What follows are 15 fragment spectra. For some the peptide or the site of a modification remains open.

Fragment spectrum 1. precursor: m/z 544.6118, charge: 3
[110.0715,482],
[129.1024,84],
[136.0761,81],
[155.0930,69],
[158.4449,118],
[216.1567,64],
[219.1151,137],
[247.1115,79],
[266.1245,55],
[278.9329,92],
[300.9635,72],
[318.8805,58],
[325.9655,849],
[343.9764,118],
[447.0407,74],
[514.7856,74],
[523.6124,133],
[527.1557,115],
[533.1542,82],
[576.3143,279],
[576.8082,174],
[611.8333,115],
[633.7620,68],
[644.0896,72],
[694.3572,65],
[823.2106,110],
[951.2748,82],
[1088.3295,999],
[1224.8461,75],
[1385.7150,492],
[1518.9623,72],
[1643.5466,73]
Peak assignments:
  576.3143 y10++
  611.8333 y11++
  1385.7150 y12+
  247.1115 b2+
  129.1024 y1-H2O+
  219.1151 a2+
  110.0715 Imm-H
  136.0761 Imm-Y
Interpretation: M[Oxidation]VYAPTQEHGKQVK - 60%; something else - 40%

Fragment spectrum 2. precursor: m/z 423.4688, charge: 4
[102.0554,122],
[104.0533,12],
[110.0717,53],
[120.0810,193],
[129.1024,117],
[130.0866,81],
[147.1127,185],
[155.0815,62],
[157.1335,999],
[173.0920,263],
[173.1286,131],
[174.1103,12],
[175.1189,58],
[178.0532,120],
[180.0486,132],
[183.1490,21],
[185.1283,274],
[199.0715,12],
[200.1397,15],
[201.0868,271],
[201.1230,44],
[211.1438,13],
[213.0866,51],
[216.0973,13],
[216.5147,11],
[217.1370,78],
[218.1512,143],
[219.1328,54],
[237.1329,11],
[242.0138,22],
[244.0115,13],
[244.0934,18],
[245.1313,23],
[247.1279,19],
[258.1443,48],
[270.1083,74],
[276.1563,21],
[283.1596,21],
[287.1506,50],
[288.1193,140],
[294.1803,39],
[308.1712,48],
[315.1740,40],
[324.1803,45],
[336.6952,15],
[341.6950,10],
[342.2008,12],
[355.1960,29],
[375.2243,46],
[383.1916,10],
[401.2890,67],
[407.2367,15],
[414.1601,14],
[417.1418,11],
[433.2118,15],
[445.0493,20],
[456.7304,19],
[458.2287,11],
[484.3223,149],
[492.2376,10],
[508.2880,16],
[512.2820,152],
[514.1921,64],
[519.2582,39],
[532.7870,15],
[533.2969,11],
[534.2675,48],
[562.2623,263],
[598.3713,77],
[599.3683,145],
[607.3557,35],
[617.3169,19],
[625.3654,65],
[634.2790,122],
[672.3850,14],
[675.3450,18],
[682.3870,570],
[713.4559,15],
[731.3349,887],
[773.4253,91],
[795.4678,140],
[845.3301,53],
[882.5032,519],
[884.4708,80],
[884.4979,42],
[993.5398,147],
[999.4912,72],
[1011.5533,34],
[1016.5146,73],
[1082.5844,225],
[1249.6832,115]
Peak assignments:
  147.1127 y1+
  294.1803 y2+
  672.3850 y5+
  336.6952 y5++
  773.4253 y6+
  1016.5146 y8+
  562.2623 b4+
  675.3450 b5+
  129.1024 y1-H2O+
  130.0866 y1-NH3+
  884.4708 y7-H2O+
  999.4912 y8-NH3+
  287.1506 b2-NH3+
  534.2675 a4+
  102.0554 Imm-E
  110.0717 Imm-H
  120.0810 Imm-F
Interpretation: FREELNETHQLFK - 99%
Order not fixed by the main ion series: F1-E4, N6-E7, H9-L11

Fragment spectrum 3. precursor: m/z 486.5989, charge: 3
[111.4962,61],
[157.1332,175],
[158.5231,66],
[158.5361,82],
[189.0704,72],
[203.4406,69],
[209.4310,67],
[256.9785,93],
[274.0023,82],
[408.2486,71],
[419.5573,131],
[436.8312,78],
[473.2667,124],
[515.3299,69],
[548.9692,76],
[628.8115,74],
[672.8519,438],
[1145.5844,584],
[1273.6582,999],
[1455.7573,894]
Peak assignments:
  473.2667 y8++
  1145.5844 y10+
  1273.6582 y11+
  672.8519 y12++
  628.8115 y11-NH3++
  157.1332 a2+
Interpretation: LAQEASQEAARRK - 90%
Order not fixed by the main ion series: E4-A5, S6-K13

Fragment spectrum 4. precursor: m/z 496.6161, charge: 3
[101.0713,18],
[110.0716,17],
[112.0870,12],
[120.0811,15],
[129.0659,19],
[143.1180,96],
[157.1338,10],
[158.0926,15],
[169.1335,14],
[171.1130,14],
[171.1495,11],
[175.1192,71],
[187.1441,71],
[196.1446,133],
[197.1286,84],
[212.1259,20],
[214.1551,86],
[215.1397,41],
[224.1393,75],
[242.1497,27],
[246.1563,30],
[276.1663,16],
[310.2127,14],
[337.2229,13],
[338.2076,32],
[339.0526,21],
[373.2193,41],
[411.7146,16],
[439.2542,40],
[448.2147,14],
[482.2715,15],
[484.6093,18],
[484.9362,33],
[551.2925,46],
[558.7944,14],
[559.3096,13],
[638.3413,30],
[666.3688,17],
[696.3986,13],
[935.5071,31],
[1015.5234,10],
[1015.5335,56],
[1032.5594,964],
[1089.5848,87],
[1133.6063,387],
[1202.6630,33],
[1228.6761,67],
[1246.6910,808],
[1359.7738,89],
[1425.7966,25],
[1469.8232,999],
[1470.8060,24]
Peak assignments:
  175.1192 y1+
  276.1663 y2+
  551.2925 y4+
  411.7146 y6++
  935.5071 y7+
  1032.5594 y8+
  1133.6063 y9+
  1246.6910 y10+
  1359.7738 y11+
  242.1497 b2+
  158.0926 y1-NH3+
  1015.5335 y8-NH3+
  558.7944 y9-NH3++
  1228.6761 y10-H2O+
  224.1393 b2-H2O+
  337.2229 b3-H2O+
  338.2076 b3-NH3+
  439.2542 b4-NH3+
  101.0713 a1+
  214.1551 a2+
  187.1441 int LT-CO
  197.1286 int LT-H2O
  215.1397 int LT
  482.2715 int PLRD
  112.0870 Imm-R-NH3
  120.0811 Imm-F
Interpretation: QLLTPLRDQFTR - 99%
Order not fixed by the main ion series: R7-D8, Q9-F10

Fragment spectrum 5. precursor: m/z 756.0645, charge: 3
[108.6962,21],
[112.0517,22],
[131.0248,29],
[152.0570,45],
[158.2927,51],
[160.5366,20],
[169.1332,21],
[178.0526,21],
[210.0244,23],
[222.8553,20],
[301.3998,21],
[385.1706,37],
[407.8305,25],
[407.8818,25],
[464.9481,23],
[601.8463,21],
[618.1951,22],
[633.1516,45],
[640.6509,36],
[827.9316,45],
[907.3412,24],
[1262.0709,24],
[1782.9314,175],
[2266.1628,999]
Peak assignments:
  827.9316 y15++
  1782.9314 y16+
  385.1706 b3+
Interpretation: [Acetyl]-VDQVKVVADDQAPAEQSLRR - 60%; something else - 40%

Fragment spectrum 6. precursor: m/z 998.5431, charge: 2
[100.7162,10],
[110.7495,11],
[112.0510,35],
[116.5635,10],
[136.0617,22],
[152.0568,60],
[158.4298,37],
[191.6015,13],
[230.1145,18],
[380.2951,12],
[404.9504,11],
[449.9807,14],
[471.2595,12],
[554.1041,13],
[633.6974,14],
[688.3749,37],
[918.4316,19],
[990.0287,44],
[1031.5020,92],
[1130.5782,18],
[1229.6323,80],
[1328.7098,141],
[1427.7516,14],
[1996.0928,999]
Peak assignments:
  688.3749 y5+
  918.4316 y7+
  1031.5020 y8+
  1130.5782 y9+
  1229.6323 y10+
  1328.7098 y11+
  990.0287 precursor-NH3++
Interpretation: ILNNNVVVVIDDQQREK - 90%
Order not fixed by the main ion series: I1-V6, Q13-K17

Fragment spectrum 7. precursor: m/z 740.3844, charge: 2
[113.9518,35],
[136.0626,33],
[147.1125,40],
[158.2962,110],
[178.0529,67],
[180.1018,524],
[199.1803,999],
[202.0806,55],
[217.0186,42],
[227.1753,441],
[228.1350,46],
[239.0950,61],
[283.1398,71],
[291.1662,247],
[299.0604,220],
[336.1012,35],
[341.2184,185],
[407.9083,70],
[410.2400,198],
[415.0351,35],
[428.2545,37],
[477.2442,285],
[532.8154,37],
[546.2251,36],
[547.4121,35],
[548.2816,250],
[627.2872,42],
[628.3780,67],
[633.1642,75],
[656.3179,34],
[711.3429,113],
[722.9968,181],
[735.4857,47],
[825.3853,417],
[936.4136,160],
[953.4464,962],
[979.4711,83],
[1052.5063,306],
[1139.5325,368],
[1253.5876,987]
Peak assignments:
  147.1125 y1+
  291.1662 y3+
  477.2442 y4+
  548.2816 y5+
  711.3429 y6+
  825.3853 y7+
  953.4464 y8+
  1052.5063 y9+
  1139.5325 y10+
  1253.5876 y11+
  227.1753 b2+
  341.2184 b3+
  428.2545 b4+
  936.4136 y8-NH3+
  410.2400 b4-H2O+
  199.1803 a2+
  202.0806 int NS
  228.1350 int IN
Interpretation: LINSVQNYAWGSK - 99%
Order not fixed by the main ion series: G11-S12

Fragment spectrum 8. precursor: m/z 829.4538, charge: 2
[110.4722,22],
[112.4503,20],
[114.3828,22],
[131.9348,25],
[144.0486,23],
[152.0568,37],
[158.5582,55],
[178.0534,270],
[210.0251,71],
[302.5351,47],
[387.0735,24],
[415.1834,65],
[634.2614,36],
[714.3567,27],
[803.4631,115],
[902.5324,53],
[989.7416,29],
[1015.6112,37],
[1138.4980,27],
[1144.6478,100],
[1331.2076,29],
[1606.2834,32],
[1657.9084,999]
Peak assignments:
  803.4631 y7+
  902.5324 y8+
  1015.6112 y9+
  1144.6478 y10+
  415.1834 b4+
  1657.9084 precursor+
Interpretation: VGEEVEIVGIKETQK - 90%
Order not fixed by the main ion series: V1-E4, G9-K15

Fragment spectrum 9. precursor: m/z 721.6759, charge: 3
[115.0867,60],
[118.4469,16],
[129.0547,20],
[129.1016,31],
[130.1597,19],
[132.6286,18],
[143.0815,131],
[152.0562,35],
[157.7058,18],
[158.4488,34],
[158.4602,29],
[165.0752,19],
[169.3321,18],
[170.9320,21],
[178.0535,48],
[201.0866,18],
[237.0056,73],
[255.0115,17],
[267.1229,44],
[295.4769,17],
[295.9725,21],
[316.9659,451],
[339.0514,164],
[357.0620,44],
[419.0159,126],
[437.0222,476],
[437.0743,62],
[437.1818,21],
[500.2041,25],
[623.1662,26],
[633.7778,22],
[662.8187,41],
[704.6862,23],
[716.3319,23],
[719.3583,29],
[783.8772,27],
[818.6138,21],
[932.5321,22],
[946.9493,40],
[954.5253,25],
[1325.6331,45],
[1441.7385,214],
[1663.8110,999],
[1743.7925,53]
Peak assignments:
  662.8187 y11++
  719.3583 y12++
  783.8772 y13++
  1663.8110 y14+
  143.0815 b2+
  500.2041 b5+
  129.1016 y1-H2O+
  115.0867 a2+
Interpretation: AAENNPELAAFIDEC[Carbamidomethyl]RNTK - 90%
Order not fixed by the main ion series: E3-N5, A9-K19

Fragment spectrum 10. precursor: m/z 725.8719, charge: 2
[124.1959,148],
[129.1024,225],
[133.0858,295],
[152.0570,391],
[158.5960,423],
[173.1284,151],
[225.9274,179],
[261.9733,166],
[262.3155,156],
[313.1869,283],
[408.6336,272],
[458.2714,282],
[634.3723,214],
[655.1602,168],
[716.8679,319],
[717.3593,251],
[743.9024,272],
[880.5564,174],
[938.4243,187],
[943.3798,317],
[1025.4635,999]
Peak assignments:
  458.2714 y4+
  938.4243 y8+
  1025.4635 y9+
  313.1869 b3+
  716.8679 precursor-H2O++
  717.3593 precursor-NH3++
Interpretation: QALLSDFSMPSVR - 90%
Order not fixed by the main ion series: Q1-L3, D6-M9, P10-R13

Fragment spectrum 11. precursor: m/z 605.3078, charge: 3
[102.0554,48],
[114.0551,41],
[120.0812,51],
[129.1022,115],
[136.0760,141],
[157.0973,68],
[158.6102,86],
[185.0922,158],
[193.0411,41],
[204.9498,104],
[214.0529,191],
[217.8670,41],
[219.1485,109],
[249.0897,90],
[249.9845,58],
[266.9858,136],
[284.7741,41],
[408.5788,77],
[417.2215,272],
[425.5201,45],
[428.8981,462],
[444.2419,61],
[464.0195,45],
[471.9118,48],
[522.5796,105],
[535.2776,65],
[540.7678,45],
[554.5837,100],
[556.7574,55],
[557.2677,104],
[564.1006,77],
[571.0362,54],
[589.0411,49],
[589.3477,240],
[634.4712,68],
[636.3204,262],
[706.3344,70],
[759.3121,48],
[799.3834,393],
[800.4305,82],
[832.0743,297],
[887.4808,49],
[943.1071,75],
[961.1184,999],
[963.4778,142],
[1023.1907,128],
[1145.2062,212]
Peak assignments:
  535.2776 y5+
  636.3204 y6+
  799.3834 y7+
  589.3477 b5+
  800.4305 b7+
  887.4808 b8+
  444.2419 b8++
  129.1022 y1-H2O+
  136.0760 Imm-Y
Interpretation: LVRGYPNSQYTTDATK - 90%
Order not fixed by the main ion series: L1-Y5, P6-N7, T12-K16

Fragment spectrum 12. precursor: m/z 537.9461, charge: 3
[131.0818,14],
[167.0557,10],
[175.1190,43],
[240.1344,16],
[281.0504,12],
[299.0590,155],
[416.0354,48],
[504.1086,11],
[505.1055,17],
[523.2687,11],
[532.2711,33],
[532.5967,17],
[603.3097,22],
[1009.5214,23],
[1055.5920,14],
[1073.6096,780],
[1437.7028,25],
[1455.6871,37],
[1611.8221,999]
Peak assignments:
  175.1190 y1+
  603.3097 y5+
  1009.5214 b7+
  1437.7028 b11+
  532.2711 precursor-NH3+++
  1611.8221 precursor+
Interpretation: RREFYEKPTTER - 60%; something else - 40%

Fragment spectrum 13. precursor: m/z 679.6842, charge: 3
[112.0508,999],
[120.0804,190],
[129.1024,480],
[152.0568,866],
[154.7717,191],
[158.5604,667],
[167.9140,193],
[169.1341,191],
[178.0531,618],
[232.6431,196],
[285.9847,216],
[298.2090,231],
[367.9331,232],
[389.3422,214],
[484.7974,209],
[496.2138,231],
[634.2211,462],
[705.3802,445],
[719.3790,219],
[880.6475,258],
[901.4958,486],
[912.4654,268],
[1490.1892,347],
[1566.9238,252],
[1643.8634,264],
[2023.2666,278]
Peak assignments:
  705.3802 y7+
  901.4958 y9+
  719.3790 y13++
  912.4654 y18++
  129.1024 y1-H2O+
  496.2138 b6-NH3+
  120.0804 Imm-F
Interpretation: VNGNAGSFFKNPVVSAETAK - 60%; something else - 40%

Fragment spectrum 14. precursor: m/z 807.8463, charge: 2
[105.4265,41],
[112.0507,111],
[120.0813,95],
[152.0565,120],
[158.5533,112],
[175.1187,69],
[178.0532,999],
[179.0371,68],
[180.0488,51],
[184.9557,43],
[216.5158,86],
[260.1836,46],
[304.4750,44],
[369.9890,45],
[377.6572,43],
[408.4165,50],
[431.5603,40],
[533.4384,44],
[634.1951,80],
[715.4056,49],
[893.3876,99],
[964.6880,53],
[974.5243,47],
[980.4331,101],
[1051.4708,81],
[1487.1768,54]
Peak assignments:
  175.1187 y1+
  893.3876 y6+
  980.4331 y7+
  1051.4708 y8+
  120.0813 Imm-F
Interpretation: FSEEAASWM[Oxidation]QEQR - 90%
Order not fixed by the main ion series: F1-A5, W8-Q12

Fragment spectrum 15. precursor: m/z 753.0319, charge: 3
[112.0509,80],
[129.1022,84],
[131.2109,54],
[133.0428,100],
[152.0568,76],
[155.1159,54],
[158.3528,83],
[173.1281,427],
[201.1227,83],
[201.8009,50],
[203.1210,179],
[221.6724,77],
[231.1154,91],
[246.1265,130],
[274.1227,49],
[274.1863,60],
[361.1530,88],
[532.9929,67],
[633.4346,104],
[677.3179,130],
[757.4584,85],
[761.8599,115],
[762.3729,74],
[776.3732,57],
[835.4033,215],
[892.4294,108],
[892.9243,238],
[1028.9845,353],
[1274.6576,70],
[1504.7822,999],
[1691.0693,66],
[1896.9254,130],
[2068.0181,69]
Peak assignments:
  835.4033 y14++
  892.4294 y15++
  1896.9254 y16+
  1028.9845 y17++
  201.1227 b2+
  361.1530 b3+
  173.1281 a2+
  133.0428 Imm-C(cam)
Interpretation: SIC[Carbamidomethyl]LNFGIAQDYKGQC[Carbamidomethyl]NLR - 60%; something else - 40%

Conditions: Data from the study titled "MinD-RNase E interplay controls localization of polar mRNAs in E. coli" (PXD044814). Sample: Escherichia coli. Minicells purified and lysed; anti-GFP pull-down of MS2-GFP-bound mRNA-protein complexes; on-bead trypsin digestion, C18 stage tips; nano-UPLC (Easy-nLC1000) 240-min gradient on Q Exactive Plus, HCD; MaxQuant/Perseus analysis. The digest was prepared with trypsin. Acquisition was done on Q Exactive Plus. Peaks come from MaxQuant's processed lists, in which most multiply charged fragments are given as 1+.